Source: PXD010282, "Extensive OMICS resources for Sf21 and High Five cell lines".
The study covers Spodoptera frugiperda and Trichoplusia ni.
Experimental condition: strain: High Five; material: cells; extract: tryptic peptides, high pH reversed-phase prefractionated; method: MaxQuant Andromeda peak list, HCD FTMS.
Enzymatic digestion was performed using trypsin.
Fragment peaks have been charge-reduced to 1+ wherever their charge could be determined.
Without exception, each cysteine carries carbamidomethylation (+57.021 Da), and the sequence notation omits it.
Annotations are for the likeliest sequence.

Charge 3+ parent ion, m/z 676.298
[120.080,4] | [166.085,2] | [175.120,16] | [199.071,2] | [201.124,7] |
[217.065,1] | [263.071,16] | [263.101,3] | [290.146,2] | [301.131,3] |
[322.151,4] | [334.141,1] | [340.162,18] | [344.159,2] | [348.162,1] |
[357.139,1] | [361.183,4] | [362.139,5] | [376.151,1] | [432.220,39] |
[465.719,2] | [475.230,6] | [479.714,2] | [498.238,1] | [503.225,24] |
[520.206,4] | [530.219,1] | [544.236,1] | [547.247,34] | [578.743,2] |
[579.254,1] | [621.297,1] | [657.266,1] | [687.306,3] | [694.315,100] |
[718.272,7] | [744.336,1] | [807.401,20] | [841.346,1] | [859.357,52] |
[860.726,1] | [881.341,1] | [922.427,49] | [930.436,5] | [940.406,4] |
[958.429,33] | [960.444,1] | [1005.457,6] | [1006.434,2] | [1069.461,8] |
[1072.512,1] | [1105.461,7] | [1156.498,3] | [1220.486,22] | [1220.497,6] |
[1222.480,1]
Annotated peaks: 175.120 -> y1 +R, 290.146 -> y2 +D, 361.183 -> y3 +A, 432.220 -> y4 +A, 547.247 -> y5 +D, 694.315 -> y6 +F, 807.401 -> y7 +I, 922.427 -> y8 +D, 1069.461 -> y9 +M(+15.99), 340.162 -> b3 +TTH, 503.225 -> b4 +Y, 687.306 -> b6 +PS, 344.159 -> b6 2+, 744.336 -> b7 +G, 859.357 -> b8 +D, 958.429 -> b9 +V, 479.714 -> b9 2+, 1105.461 -> b10 +M(+15.99), 1220.486 -> b11 +D, 530.219 -> y5-NH3, 1005.457 -> y9-CH4SO, 322.151 -> b3-H2O, 841.346 -> b8-H2O, 475.230 -> a4, 930.436 -> a9, 263.071 -> int. M(+15.99)D, 263.101 -> int. FD, 301.131 -> int. HY, 334.141 -> int. FDA, 357.139 -> int. PSGD, 362.139 -> int. DVM(+15.99), 376.151 -> int. M(+15.99)DI, 120.080 -> imm F
Candidate: TTHYPSGDVM(+15.99)DIFDAADR - 99%
PTMs: oxidation on M10
Calculated monoisotopic mass: 2025.8738 Da
Source protein: Cytoplasmic aconitate hydratase (LOC113491646, A0A7E5V8A9)
Measured neutral mass: 2025.872 Da
Order not fixed by the main ion series: T1-H3, P5-S6